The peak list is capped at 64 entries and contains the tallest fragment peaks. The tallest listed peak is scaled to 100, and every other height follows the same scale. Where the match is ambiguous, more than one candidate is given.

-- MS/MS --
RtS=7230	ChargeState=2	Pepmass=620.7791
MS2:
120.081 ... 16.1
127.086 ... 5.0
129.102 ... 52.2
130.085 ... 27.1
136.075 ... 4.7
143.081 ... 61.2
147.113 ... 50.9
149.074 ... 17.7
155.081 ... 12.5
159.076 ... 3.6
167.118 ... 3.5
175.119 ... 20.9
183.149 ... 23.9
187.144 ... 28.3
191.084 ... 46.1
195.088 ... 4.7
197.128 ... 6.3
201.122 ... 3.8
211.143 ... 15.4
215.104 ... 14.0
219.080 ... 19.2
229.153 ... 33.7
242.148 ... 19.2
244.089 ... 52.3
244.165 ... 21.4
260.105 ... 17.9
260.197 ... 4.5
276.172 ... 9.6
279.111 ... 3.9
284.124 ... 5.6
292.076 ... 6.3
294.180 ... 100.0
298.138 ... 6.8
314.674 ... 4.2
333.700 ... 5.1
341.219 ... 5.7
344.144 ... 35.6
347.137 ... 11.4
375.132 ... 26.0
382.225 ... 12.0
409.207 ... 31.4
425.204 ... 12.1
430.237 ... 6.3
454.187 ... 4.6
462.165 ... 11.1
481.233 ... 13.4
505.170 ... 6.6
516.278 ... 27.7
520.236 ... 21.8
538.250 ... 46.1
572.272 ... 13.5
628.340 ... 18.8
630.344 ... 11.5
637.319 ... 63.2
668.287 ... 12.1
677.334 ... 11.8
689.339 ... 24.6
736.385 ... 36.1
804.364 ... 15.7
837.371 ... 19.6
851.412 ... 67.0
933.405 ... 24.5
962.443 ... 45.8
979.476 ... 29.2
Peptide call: NM[Oxidation]QDVVEDFK - very high, 99%
Modified residues: oxidation on M2; Molecular formula: C52H81N13O20S; Calculated monoisotopic mass: 1239.5442 Da; Share of listed intensity explained: 47%; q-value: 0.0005; From protein: Keratin, type II cytoskeletal 75 (KRT75, O95678); Position in protein: 227-236; Species: Homo sapiens; Residues the ladder does not order: N1-M2
Assigned peaks: 120.081 is F immonium, 129.102 is y1-H2O, 130.085 is y1-NH3, 147.113 is y1, 276.172 is y2-H2O, 294.180 is y2, 344.144 is internal-VED, 409.207 is y3, 481.233 is y8-H2O++, 505.170 is b4, 520.236 is y4-H2O, 538.250 is y4, 637.319 is y5, 736.385 is y6, 851.412 is y7, 962.443 is y8-NH3, 979.476 is y8

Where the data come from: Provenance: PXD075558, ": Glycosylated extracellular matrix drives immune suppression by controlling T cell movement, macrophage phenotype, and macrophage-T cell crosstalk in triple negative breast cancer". Sample: Homo sapiens. Digestion: trypsin. Acquisition was done on Q Exactive.